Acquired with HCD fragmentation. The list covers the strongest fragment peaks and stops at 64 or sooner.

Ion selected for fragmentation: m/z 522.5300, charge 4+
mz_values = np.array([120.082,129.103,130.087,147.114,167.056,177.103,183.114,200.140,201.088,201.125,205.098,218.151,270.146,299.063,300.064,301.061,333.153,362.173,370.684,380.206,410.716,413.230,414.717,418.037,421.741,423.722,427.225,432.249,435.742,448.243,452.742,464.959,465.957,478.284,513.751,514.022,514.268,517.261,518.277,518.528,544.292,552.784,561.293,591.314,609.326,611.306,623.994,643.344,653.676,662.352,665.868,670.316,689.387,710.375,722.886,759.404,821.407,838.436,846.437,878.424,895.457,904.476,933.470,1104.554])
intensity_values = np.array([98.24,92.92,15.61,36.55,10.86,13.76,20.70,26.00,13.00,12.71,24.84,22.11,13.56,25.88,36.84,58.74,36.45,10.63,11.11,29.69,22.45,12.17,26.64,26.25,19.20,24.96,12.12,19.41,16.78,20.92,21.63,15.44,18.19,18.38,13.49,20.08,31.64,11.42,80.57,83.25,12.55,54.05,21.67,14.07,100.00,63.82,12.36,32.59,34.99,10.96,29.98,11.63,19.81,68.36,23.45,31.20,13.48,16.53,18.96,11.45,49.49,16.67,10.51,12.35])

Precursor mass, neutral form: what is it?
Neutral mass = 4 × (m/z − 1.00728) = 2086.091 Da.

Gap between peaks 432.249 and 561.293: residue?
The spacing comes out at 129.044. That corresponds to glutamate (E), residue mass 129.043.

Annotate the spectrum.
y1-H2O at 129.103 | y1-NH3 at 130.087 | y1 at 147.114 | b2-NH3 at 183.114 | b2 at 200.140 | b7-NH3^2 at 370.684 | b8-NH3^2 at 427.225 | y4 at 432.249 | b8^2 at 435.742 | y8^2 at 452.742 | y9^2 at 517.261 | precursor-NH3^4 at 518.277 | precursor-NH3^4 isotope at 518.528 | y10^2 at 552.784 | y5 at 561.293 | y11^2 at 609.326 | b6 at 643.344 | y18^3 at 653.676 | y12^2 at 665.868 | y6 at 689.387 | y13^2 at 722.886 | y8 at 904.476 | y10 at 1104.554

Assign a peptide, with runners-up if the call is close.
KAEEGKNILAESQKEVGEK (0.90)